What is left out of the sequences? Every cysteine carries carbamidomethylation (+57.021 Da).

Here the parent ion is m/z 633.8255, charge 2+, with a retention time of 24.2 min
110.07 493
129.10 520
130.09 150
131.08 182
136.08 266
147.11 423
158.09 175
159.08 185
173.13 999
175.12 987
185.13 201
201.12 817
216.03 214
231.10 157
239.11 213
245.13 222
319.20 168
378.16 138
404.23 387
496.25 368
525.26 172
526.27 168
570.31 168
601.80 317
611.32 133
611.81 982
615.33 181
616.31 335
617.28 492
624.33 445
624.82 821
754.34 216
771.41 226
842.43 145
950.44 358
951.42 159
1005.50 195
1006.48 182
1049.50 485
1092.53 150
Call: TVVGREEAYSR 99%
Molecular formula: C53H87N17O19; Calculated mass: 1265.6364 Da; Error: +0.0 ppm; Explained intensity: 52%; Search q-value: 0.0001; Protein: Carboxyvinyl-carboxyphosphonate phosphorylmutase (Esi_0003_0046, D7FVV1); Protein's organism: Ectocarpus siliculosus; Precursor neutral mass: 1265.636 Da; Order taken from the database: T1-V2, V3-R5
Fragment annotation: 136.08 -> immonium Y | 158.09 -> y1-NH3 | 173.13 -> a2 | 175.12 -> y1 | 201.12 -> b2 | 245.13 -> y2-NH3 | 496.25 -> y4 | 525.26 -> y9-NH3^2 | 624.33 -> b6-H2O | 624.82 -> precursor-H2O^2 | 754.34 -> y6 | 771.41 -> b7 | 842.43 -> b8 | 950.44 -> y8-NH3 | 1005.50 -> b9 | 1049.50 -> y9-NH3 | 1092.53 -> b10

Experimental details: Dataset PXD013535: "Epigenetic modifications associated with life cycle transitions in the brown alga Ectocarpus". Species of origin: Ectocarpus siliculosus. Digestion: trypsin. Fragmentation by HCD; spectra measured on Q Exactive HF-X.